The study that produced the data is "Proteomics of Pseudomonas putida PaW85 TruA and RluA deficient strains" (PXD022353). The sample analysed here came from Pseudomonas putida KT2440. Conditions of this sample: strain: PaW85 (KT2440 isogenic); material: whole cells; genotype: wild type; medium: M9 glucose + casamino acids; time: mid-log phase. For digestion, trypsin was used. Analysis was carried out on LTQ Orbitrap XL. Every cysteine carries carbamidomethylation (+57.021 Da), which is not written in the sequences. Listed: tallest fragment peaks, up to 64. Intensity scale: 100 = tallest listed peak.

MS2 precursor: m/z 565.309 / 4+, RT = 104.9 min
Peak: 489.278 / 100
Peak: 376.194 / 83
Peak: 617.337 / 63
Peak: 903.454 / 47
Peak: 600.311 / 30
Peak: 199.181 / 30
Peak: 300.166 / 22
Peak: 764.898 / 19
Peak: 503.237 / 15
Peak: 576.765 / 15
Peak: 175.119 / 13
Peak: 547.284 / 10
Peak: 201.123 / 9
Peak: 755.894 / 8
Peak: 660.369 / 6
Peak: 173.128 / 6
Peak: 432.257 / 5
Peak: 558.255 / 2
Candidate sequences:
1. LSSGLKINSAKDDAAGLQISNR, probability 90%
Mods: none | Molecular formula: C94H164N30O34 | Theoretical neutral mass: 2257.2026 Da | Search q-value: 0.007 | Protein: Flagellin (fliC, Q88ES5) | Protein's organism: Pseudomonas putida | Precursor neutral mass: 2257.207 Da | Order not fixed by the main ion series: L1-S2, S3-G16, S20-N21
Annotated peaks:
  173.13 a2
  175.12 y1
  201.12 b2
  300.17 y5-H2O^2
  376.19 y3
  489.28 y4
  600.31 y5-NH3
  617.34 y5
  755.89 b16-H2O^2
  764.90 b16^2